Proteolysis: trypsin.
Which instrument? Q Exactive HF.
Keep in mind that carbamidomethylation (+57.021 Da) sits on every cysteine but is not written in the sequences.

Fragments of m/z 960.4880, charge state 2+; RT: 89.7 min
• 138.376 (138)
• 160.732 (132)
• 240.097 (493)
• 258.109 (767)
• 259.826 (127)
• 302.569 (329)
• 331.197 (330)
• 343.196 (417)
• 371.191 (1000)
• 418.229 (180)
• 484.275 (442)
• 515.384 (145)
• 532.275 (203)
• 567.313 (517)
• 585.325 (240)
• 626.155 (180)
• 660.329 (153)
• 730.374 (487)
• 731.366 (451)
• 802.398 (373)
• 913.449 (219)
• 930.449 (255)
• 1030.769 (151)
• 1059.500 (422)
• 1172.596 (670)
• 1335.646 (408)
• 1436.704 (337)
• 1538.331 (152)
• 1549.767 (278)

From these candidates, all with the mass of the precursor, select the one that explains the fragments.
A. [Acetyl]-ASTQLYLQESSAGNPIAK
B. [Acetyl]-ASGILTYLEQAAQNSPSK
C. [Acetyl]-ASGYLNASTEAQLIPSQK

Choice B ([Acetyl]-ASGILTYLEQAAQNSPSK).

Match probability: 99%
Annotated peaks: 331.197 y3; 418.229 y4; 532.275 y5; 660.329 y6; 731.366 y7; 802.398 y8; 930.449 y9; 1059.500 y10; 1172.596 y11; 1335.646 y12; 1436.704 y13; 1549.767 y14; 258.109 b3; 371.191 b4; 484.275 b5; 585.325 b6; 913.449 y9-NH3; 240.097 b3-H2O; 567.313 b6-H2O; 730.374 b7-H2O; 343.196 a4